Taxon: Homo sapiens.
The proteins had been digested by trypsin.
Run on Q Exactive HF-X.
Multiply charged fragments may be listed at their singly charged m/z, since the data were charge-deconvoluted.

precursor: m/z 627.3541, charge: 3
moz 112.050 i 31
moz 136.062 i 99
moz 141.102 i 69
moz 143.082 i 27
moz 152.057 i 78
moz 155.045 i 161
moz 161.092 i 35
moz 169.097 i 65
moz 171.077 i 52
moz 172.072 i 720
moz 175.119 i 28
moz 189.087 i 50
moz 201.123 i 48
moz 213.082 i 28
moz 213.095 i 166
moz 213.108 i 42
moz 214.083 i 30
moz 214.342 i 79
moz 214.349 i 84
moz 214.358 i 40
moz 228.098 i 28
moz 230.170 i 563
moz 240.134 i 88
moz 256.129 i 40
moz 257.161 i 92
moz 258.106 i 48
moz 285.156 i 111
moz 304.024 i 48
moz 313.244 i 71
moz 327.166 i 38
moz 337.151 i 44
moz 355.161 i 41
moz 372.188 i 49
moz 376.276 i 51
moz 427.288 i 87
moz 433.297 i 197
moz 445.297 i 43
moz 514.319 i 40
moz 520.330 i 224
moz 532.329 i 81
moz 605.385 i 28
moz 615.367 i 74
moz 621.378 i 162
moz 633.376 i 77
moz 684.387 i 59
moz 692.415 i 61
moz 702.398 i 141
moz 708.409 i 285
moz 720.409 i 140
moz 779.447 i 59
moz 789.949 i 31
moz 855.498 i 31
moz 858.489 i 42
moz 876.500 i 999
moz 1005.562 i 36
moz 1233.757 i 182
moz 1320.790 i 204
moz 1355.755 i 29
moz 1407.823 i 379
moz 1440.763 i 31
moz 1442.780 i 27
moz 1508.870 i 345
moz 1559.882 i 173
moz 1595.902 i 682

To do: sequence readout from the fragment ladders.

The precursor has m/z 627.3541 and charge 3+, which gives a neutral mass of 1879.040 Da.

From a start of water plus a proton (19.018), the y ions read from the C-terminal end:
y1 376.276: +357.258 = K(+229.16)
y2 433.297: +57.021 = G
y3 520.330: +87.033 = S
y4 621.378: +101.048 = T
y5 708.409: +87.031 = S
y6 779.447: +71.038 = A
y7 876.500: +97.053 = P
y8 1233.757: +357.257 = K(+229.16)
y9 1320.790: +87.033 = S
y10 1407.823: +87.033 = S
y11 1508.870: +101.047 = T
y12 1595.902: +87.032 = S
Final y -> MH+: 284.15 = a gap that fits F + H, or Q + R (order open)

b ions, from the N-terminus, starting at a proton (1.007):
b2 172.072: +171.065 = a gap that fits G + N (order open)
b3 285.156: +113.084 = L/I
b4 372.188: +87.032 = S

Result: [171.065 Da]LSTSSK[TMT6plex]PASTSGK[TMT6plex], incomplete where a mass is shown. Mass does not tell L from I, so L stands for either.

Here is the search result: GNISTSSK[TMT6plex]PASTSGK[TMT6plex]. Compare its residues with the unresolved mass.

171.065 = GN (calculated 171.064)
The whole peptide comes to 1879.042 Da, against 1879.040 measured.

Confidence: 0.99
Peak assignments: 141.10 = int PA-CO; 155.05 = b2-NH3; 161.09 = int ST-CO; 169.10 = int PA; 171.08 = int ST-H2O; 172.07 = b2; 189.09 = int ST; 201.12 = int IS; 230.17 = tag ion; 256.13 = int PAS; 257.16 = a3; 285.16 = b3; 355.16 = b4-NH3; 372.19 = b4; 376.28 = y1; 427.29 = int SK[TMT6plex]-H2O; 433.30 = y2; 445.30 = int SK[TMT6plex]; 514.32 = int SSK[TMT6plex]-H2O; 520.33 = y3; 532.33 = int SSK[TMT6plex]; 621.38 = y4; 633.38 = int TSSK[TMT6plex]; 708.41 = y5; 779.45 = y6; 789.95 = y12-NH3²⁺; 858.49 = y7-H2O; 876.50 = y7; 1233.76 = y8; 1320.79 = y9; 1407.82 = y10; 1508.87 = y11; 1595.90 = y12